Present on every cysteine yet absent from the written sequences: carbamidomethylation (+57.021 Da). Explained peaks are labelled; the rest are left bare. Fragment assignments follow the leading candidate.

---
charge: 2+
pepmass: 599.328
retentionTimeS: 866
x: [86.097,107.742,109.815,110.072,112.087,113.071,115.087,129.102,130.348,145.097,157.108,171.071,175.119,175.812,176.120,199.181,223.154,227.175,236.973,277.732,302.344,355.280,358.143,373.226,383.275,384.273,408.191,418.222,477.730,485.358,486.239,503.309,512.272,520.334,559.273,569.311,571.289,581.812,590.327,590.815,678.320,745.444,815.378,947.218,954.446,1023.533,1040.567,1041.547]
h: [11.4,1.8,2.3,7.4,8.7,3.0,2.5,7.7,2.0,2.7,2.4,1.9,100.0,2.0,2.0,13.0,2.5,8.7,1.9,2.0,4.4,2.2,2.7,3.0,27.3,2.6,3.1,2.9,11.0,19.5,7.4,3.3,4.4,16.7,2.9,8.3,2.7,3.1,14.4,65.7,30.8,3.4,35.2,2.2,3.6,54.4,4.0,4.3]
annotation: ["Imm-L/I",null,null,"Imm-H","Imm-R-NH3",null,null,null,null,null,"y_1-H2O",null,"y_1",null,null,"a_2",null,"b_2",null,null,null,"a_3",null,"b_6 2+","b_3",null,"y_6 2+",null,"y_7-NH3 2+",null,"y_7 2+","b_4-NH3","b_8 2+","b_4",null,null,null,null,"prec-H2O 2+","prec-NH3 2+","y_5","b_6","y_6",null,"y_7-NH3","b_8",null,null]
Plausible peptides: {"IIRHPQYDR": 0.90}
Modified residues: none
Elemental formula: C53H84N18O14
Calculated mass: 1196.6414 Da
Species: Homo sapiens
Neutral mass: 1196.641 Da
Residues whose order the peaks leave open: P5-Q6, Y7-D8

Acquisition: Cleaved with trypsin.